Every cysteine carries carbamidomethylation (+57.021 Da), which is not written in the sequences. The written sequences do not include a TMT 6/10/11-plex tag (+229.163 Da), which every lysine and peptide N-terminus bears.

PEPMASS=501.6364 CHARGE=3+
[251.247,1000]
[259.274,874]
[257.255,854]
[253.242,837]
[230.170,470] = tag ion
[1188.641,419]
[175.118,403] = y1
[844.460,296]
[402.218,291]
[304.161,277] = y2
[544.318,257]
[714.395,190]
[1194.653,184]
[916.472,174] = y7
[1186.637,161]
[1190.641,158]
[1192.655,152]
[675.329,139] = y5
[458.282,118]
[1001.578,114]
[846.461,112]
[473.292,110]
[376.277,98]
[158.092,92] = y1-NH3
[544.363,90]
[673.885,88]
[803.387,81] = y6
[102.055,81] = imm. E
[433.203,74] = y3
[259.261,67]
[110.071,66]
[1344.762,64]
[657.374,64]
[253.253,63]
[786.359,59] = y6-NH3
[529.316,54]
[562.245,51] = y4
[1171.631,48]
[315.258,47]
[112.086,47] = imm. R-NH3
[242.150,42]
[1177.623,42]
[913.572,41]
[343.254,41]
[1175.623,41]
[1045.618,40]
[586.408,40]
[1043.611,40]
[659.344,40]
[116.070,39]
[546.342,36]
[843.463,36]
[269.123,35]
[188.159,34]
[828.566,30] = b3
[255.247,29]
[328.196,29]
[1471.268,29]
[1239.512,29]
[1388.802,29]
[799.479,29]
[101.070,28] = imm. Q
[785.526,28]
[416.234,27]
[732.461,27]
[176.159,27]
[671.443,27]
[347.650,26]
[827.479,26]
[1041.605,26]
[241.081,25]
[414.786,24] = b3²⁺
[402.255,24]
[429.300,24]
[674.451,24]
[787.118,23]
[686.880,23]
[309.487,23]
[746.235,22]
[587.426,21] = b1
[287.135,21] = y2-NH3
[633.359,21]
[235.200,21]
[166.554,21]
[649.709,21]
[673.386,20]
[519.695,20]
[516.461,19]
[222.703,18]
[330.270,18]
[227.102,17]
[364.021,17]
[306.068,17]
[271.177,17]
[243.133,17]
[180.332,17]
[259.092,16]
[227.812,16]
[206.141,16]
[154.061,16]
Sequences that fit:
1) KLQLEEER - very likely
Chemical formula: C60[13C]8H117N15[15N]2O20 | Monoisotopic mass: 1501.8870 Da | Error: +0.3 ppm | Share of listed intensity explained: 20% | Bonds covered: 7 of 7 | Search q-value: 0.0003 | Species: Mytilus galloprovincialis

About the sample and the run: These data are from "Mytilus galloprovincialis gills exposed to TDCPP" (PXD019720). The material is from Mytilus galloprovincialis. Recorded for this sample: run type: fraction series; material: gills; mixed conditions: control, solvent control (acetone) and TDCPP 10 µg/L at 7 and 28 days; extract: high pH reversed-phase peptide fraction; fraction: fraction 4. Digest: trypsin. Tandem mass spectra were obtained on LTQ Orbitrap Elite.